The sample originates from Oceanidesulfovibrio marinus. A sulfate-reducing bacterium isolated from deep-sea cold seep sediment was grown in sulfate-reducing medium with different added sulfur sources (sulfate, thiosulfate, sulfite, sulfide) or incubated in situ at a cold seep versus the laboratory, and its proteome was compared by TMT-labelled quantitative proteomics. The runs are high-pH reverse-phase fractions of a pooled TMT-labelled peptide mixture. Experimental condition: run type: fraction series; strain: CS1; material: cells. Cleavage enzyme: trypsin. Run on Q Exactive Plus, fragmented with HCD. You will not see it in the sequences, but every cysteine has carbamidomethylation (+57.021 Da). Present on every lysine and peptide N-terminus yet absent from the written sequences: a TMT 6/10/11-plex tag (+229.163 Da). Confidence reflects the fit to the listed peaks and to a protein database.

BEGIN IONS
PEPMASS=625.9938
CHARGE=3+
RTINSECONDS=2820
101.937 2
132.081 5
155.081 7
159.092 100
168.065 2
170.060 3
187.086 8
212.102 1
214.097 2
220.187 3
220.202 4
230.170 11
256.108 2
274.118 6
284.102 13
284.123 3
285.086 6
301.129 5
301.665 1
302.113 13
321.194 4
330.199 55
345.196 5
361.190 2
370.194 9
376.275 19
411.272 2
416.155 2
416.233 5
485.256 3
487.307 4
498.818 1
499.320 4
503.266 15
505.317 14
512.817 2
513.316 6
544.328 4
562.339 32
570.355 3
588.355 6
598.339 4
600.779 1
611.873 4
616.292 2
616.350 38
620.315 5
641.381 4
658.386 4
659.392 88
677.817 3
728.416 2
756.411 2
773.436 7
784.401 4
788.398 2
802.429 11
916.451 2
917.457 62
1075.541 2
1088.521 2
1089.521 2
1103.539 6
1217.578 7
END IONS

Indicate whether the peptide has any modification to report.
No modifications to list.

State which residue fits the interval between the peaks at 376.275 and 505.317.
Subtraction gives 129.042, which matches the residue mass of glutamate (E) (129.043).

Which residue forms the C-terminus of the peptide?
K, lysine.

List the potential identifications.
DASLWDWNPGEK
Match probability: 0.99
Other possibilities: none close

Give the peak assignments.
imm(W) (159.092) | y4 (659.392) | b6 (917.457) | y4^2+ (330.199) | b4 (616.350) | y3 (562.339) | y1 (376.275) | b3 (503.266) | y2 (505.317) | int WD (302.113) | intact tag (230.170) | b5 (802.429) | y5 (773.436) | int PG (155.081) | b8 (1217.578) | int WD-CO (274.118) | b7 (1103.539) | a4 (588.355) | b2 (416.233) | int WN (301.129) | precursor-NH3^3+ (620.315) | b1 (345.196) | y4-H2O^2+ (321.194) | y4-H2O (641.381) | b4-H2O (598.339) | y2-H2O (487.307) | y3-H2O (544.328) | int PGE (284.123) | b3-H2O (485.256) | y5-NH3 (756.411) | int DWN (416.155) | a7 (1075.541) | int NP (212.102)

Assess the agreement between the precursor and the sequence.
The computed m/z is 625.9929; the error is therefore +1.4 ppm.